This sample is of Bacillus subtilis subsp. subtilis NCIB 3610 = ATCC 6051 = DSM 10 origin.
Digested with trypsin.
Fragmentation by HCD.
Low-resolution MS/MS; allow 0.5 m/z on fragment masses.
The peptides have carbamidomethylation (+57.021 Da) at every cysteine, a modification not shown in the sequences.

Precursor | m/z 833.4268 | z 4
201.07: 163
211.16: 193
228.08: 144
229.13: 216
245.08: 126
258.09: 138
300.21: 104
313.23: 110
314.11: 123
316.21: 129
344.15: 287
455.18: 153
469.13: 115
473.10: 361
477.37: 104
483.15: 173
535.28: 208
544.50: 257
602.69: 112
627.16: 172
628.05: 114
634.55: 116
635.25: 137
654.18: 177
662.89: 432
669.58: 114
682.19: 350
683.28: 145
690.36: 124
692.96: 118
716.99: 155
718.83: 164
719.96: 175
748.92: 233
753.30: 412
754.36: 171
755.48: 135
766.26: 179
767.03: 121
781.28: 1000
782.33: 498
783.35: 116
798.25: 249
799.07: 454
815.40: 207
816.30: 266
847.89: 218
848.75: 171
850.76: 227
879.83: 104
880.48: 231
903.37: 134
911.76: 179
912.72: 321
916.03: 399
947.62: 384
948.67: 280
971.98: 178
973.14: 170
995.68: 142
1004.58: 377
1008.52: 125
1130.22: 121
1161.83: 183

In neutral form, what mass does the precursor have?
3329.678 Da, obtained as 4 × (m/z − 1.00728).

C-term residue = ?
R, that is, arginine.

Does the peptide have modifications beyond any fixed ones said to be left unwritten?
Yes, modified as follows: oxidation on M28.

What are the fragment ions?
798.25: y6
748.92: y12(2+)
847.89: y14(2+)
911.76: y15(2+)
947.62: y16(2+)
1161.83: y20(2+)
535.28: b5
682.19: b6
781.28: b7
627.16: b11(2+)
662.89: b12(2+)
683.28: b6 13C
782.33: b7 13C

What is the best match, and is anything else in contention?
RYGSAFVPMDEALAQVVIDLSNRPHLEM[+15.9949]R - 99%